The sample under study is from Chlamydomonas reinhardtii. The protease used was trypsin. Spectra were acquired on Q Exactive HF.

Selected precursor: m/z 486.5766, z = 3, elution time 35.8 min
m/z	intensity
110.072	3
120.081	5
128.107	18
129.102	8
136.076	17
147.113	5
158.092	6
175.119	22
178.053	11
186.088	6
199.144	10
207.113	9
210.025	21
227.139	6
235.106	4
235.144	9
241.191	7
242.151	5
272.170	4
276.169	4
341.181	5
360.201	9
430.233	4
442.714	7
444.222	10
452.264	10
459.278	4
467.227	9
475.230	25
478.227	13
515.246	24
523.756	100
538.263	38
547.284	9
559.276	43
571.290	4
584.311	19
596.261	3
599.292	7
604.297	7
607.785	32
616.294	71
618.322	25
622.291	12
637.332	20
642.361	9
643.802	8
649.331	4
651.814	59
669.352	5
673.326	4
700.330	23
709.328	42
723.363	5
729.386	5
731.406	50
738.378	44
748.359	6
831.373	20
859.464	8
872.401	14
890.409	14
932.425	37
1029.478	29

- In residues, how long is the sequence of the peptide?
  Peptide length = 12 residues.

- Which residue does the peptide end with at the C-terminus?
  Arginine [R].

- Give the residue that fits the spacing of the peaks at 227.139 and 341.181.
  Gap: 114.042 | Match: asparagine (N) | Residue mass: 114.043

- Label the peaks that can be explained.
  175.119 is y1 +R; 459.278 is y3 +QR; 475.230 is y7^2; 523.756 is y8^2 +P; 559.276 is y9^2 +A; 616.294 is y10^2 +N; 651.814 is y11^2 +A; 227.139 is b2 +[Acetyl]-LA; 341.181 is b3 +N; 158.092 is y1-NH3; 571.290 is y4-NH3; 700.330 is y5-NH3; 831.373 is y6-NH3; 932.425 is y7-NH3; 1029.478 is y8-NH3; 515.246 is y8-NH3^2; 607.785 is y10-NH3^2; 128.107 is a1; 199.144 is a2; 186.088 is AN internal

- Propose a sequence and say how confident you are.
  [Acetyl]-LANAPTMEEQRR
Reliability: fairly confident
Competing matches: none found

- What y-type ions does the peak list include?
  y1, y3, y7, y8, y9, y10 and y11.

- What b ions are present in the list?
  b2 and b3.

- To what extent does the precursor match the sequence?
  With a calculated m/z of 486.5770, the error comes to -0.9 ppm.

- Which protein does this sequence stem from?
  Betaine lipid synthase (BTA1, Q6DN05), residues 437 to 448.